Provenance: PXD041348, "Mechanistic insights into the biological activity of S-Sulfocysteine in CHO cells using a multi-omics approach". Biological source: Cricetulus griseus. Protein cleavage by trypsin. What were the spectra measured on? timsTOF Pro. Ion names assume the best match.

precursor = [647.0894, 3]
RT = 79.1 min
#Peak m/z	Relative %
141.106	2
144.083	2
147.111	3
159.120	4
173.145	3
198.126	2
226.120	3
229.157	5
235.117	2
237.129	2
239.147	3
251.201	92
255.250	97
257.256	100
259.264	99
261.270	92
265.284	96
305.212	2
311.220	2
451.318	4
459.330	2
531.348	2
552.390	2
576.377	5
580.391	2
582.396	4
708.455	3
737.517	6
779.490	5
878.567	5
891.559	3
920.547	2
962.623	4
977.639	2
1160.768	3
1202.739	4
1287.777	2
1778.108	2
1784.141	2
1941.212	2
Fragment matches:
y1 451.32
y4 708.46
y5 779.49
y6 878.57
y7 977.64
y9 1202.74
b1 737.52
b3 962.62
b4++ 531.35
b5 1160.77
intact tag 305.21
Match: [+304.2071]-K[+304.2071]PQVVAGTVK[+304.2071] (90%)
Elemental formula: C70[13C]21H158N16[15N]6O22
Mass error: +0.8 ppm
Order taken from the database: P2-Q3, G7-V9